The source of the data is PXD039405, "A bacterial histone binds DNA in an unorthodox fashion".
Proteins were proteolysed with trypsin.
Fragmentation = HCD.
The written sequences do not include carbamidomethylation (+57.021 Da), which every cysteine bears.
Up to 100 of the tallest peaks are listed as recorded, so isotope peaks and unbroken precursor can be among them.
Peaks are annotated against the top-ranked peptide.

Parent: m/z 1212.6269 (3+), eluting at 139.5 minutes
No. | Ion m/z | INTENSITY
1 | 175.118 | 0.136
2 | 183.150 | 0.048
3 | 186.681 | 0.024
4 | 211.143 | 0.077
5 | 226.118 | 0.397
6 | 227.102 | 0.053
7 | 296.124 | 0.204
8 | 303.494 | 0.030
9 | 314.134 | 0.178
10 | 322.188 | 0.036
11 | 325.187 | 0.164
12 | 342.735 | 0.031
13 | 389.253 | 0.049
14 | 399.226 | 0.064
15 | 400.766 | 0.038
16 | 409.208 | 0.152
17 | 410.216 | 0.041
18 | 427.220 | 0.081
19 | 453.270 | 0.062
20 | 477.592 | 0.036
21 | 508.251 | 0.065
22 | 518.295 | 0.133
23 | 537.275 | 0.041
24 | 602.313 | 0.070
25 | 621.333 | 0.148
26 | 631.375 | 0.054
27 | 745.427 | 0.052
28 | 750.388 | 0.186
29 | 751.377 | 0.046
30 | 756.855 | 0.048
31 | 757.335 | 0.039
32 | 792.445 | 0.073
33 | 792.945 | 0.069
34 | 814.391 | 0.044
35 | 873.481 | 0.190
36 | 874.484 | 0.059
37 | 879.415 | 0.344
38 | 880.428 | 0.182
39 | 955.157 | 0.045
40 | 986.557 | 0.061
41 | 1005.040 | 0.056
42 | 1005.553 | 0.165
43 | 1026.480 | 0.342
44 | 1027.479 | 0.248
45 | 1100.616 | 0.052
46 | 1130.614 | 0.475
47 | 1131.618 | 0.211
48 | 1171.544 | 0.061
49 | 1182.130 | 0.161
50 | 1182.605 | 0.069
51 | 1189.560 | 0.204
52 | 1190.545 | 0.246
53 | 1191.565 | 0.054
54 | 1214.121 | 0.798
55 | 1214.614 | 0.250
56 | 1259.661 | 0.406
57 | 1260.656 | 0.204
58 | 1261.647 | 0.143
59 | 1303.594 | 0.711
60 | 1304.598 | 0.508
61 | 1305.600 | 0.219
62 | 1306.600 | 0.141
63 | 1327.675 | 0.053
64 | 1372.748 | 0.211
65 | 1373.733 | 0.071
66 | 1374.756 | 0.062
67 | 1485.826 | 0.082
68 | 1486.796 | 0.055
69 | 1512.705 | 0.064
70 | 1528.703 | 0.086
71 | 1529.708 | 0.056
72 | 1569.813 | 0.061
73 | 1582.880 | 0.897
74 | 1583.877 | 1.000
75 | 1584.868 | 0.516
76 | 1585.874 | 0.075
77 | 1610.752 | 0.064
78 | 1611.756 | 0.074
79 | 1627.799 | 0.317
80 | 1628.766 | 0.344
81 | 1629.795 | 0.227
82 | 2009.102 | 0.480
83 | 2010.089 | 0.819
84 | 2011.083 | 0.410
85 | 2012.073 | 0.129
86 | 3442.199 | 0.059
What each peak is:
- 175.118: y(1) +R
- 389.253: y(3) +TL
- 518.295: y(4) +E
- 631.375: y(5) +L
- 745.427: y(6) +N
- 873.481: y(7) +Q
- 986.557: y(8) +L
- 1130.614: y(10) +GS
- 1259.661: y(11) +E
- 1372.748: y(12) +L
- 1485.826: y(13) +L
- 1582.880: y(14) +P
- 2009.102: y(18)
- 1005.040: y(18)++
- 322.188: b(3) +AIH
- 508.251: b(5) +DA
- 621.333: b(6) +L
- 750.388: b(7) +E
- 879.415: b(8) +E
- 1026.480: b(9) +F
- 1189.560: b(10) +Y
- 1303.594: b(11) +N
- 1528.703: b(13) +PQ
- 1627.799: b(14) +V
- 814.391: b(14)++
- 1171.544: b(10)-H2O
- 1610.752: b(14)-NH3
- 183.150: int(LP-CO)
- 211.143: int(LP)
- 226.118: int(PQ)
- 227.102: int(PE)
- 296.124: int(PES-H2O)
- 314.134: int(PES)
- 325.187: int(PQV)
- 427.220: int(PESL)
- 453.270: int(PLLE)
- 874.484: y(7) iso1
- 1027.479: b(9) iso1
- 1131.618: y(10) iso1
- 1260.656: y(11) iso1
- 1304.598: b(11) iso1
- 1305.600: b(11) iso2
- 1306.600: b(11) iso3
- 1529.708: b(13) iso1
- 1583.877: y(14) iso1
- 1584.868: y(14) iso2
- 1585.874: y(14) iso3
- 1611.756: b(14)-NH3 iso1
- 2010.089: y(18) iso1
- 2011.083: y(18) iso2
- 2012.073: y(18) iso3
Peptide candidates:
* AIHDALEEFYNPQVPESLPLLEGSLQNLETLR - 0.99
PTMs: none | Error: +1.9 ppm | Share of listed intensity explained: 75% | Cleavages seen: 22 of 31 | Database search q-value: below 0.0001 | Species: Bdellovibrio bacteriovorus | Order taken from the database: A1-H3, D4-A5, P12-Q13, P15-L18, G23-S24, T30-L31